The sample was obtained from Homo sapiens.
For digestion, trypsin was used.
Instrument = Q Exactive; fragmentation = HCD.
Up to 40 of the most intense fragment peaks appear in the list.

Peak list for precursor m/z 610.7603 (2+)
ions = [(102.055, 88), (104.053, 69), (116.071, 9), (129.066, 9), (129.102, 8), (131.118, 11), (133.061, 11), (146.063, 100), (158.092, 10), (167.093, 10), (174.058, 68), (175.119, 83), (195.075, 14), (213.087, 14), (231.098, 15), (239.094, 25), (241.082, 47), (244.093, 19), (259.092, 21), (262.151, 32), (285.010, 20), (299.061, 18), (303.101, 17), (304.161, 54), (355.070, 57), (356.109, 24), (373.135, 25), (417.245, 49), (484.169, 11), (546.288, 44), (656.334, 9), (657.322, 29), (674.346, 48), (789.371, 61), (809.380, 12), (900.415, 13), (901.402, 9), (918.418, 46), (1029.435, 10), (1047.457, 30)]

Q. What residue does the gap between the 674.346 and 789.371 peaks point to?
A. For a gap of 115.025, the match is aspartate (D), with residue mass 115.027.

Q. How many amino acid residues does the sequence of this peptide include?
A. 9 amino acid residues.

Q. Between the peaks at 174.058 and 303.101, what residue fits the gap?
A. Delta = 129.043; match: glutamate (E) (residue mass 129.043).

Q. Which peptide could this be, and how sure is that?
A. [Acetyl]-MEEDQELER [firm]

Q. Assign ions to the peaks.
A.
mz,ion
146.063,a1
102.055,immonium E
175.119,y1
104.053,immonium M
174.058,b1
789.371,y6
304.161,y2
417.245,y3
674.346,y5
241.082,int. EE-H2O
918.418,y7
546.288,y4
1047.457,y8
657.322,y5-NH3
373.135,int. EDQ
259.092,int. EE
244.093,int. DQ
303.101,b2
231.098,int. EE-CO
158.092,y1-NH3
656.334,y5-H2O